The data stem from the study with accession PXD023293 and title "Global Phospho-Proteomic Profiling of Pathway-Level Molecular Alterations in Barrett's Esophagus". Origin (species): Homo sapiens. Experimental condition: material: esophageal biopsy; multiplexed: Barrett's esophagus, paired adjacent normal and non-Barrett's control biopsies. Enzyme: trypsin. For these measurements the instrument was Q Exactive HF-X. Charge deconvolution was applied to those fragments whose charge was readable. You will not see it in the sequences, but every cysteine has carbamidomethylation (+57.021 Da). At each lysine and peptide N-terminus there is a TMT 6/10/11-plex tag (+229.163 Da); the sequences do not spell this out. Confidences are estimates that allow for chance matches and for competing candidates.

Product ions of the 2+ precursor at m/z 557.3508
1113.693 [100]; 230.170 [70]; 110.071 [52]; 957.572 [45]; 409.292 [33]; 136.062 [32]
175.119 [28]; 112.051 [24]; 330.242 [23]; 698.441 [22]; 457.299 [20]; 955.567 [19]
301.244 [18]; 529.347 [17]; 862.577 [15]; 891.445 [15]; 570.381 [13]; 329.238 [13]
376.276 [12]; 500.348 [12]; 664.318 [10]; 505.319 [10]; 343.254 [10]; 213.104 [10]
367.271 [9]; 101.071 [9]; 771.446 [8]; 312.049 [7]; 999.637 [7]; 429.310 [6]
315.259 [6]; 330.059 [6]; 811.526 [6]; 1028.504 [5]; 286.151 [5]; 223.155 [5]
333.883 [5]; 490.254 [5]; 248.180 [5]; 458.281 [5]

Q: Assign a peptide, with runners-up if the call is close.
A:
- LNLQLQR, 98%

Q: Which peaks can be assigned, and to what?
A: y1 175.119, y6 771.446, b1 343.254, b2 457.299, b3 570.381, b4 698.441, b5 811.526, y2-NH3 286.151, a1 315.259, p 1113.693, Imm-Q 101.071, intact tag 230.170

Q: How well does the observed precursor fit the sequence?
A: Expected m/z 557.3507; deviation +0.1 ppm.

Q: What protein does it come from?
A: Intermembrane lipid transfer protein VPS13D (VPS13D, Q5THJ4), residues 499 to 505.

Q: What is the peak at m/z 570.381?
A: It is b3 at m/z 570.381: the first 3 residues (LNL), charge 1+.

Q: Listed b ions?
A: b1, b2, b3, b4 and b5.